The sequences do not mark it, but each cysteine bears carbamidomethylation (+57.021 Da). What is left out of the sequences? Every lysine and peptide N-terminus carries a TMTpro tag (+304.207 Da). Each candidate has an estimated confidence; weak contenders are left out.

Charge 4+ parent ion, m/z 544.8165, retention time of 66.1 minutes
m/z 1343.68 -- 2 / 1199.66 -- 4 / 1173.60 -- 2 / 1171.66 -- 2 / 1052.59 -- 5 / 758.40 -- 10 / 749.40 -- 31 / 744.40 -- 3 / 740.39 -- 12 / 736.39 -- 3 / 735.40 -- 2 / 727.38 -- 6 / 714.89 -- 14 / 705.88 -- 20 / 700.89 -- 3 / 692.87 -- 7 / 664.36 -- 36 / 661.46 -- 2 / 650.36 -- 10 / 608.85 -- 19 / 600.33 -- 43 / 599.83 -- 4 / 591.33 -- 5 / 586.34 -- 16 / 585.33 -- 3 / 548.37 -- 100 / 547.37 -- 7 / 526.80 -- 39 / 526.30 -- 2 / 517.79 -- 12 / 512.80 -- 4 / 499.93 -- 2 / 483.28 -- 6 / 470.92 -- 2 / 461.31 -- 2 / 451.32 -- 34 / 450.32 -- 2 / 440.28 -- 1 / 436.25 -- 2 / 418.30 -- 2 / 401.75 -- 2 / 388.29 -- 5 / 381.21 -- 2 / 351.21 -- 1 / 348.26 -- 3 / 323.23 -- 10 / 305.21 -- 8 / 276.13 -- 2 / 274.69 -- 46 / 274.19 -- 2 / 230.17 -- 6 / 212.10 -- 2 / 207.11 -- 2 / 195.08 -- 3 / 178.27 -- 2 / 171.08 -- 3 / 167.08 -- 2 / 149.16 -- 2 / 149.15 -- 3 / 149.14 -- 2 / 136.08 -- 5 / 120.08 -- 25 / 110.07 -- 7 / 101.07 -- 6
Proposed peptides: {"RPMLYSFQTSLPK": 0.99}
PTMs: only the fixed ones
Calculated mass: 2175.2371 Da
Precursor error: -0.1 ppm
Share of listed intensity explained: 73%
Bonds covered: 10 of 12
Taxon: Mus musculus
Precursor neutral mass: 2175.237 Da
Identified fragments: 101.07 is Q immonium, 120.08 is F immonium, 136.08 is Y immonium, 274.69 is y2²⁺, 276.13 is internal-FQ, 305.21 is intact tag, 401.75 is b4²⁺, 451.32 is y1, 461.31 is b1, 483.28 is b5²⁺, 517.79 is b6-H2O²⁺, 526.80 is b6²⁺, 548.37 is y2, 591.33 is b7-H2O²⁺, 600.33 is b7²⁺, 661.46 is y3, 664.36 is b8²⁺, 705.88 is b9-H2O²⁺, 714.89 is b9²⁺, 749.40 is b10-H2O²⁺, 758.40 is b10²⁺, 1052.59 is b6, 1171.66 is a7, 1199.66 is b7

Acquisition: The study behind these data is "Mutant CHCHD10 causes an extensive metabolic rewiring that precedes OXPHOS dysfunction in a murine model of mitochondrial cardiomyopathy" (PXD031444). The analysed material came from Mus musculus. Sample details: material: heart. Proteins were subjected to digestion with trypsin. For these measurements the instrument was Orbitrap Fusion Lumos and fragmentation was done by HCD.